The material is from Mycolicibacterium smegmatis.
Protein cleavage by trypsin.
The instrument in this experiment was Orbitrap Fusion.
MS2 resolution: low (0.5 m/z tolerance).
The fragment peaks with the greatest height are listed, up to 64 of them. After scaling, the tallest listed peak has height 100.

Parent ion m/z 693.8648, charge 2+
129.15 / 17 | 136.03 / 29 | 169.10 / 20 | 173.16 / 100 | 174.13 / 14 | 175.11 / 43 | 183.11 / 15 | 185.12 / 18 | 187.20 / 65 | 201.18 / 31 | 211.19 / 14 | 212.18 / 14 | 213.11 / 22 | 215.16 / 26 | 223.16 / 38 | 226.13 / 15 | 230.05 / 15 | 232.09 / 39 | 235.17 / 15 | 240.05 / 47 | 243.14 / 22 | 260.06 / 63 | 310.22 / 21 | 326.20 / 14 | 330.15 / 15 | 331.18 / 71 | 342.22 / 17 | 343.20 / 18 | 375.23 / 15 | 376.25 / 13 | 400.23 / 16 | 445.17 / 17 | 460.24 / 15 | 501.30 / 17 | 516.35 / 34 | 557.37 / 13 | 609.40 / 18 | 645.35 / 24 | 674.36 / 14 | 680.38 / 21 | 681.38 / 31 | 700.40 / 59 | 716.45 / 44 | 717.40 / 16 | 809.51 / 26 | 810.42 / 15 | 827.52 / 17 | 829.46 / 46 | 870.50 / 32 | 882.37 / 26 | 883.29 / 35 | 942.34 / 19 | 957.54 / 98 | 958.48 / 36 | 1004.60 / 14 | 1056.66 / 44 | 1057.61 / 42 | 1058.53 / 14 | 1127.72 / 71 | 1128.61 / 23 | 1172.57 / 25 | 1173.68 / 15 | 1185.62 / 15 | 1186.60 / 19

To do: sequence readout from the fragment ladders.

Precursor record: m/z 693.8648 | charge 2+ | neutral mass 1385.715 Da.

y series (read from the C-terminus; start 19.018, water plus a proton):
y1 175.11: +156.09 = R
y2 232.09: +56.98 = G
y? 516.35: +284.26 = a gap that fits F + H, or H + M(+15.99), or K/Q + R (order open)
y? 645.35: +129.00 = E
y? 716.45: +71.10 = A
y? 829.46: +113.01 = L/I
y? 1057.61: +228.15 = a gap that fits D + L/I, or E + V, or M + P, or N + N (order open)
y? 1172.57: +114.96 = D
From the final y ion to the full peptide (MH+): 214.15 = a gap that fits D + V, or L/I + T (order open)

b ions read from the N-terminal end; the starting point is a proton (1.007):
b2 215.16: +214.15 = a gap that fits D + V, or L/I + T (order open)
b3 330.15: +114.99 = D
b4 445.17: +115.02 = D

Across the two ladders, b 445.17 to the complement of y 829.46: 113.10 = L/I

Result: <214.15>DDLLAE<284.26>GR, incomplete where a mass is shown. Mass does not tell L from I, so L stands for either.

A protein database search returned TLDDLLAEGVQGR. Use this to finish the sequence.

Gap 214.15 -> TL (214.132)
Gap 284.26 -> GVQ (284.148)
Calculated mass 1385.715 Da; observed 1385.715 Da.

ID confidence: confident, 99%
Peaks accounted for: y(1) 175.11; y(2) 232.09; y(5) 516.35; y(6) 645.35; y(7) 716.45; y(8) 829.46; y(10) 1057.61; y(11) 1172.57; b(2) 215.16; b(3) 330.15; b(4) 445.17; y(3)-18 342.22; y(3)-17 343.20; a(2) 187.20; y(7)+i 717.40; y(10)+i 1058.53; y(11)+i 1173.68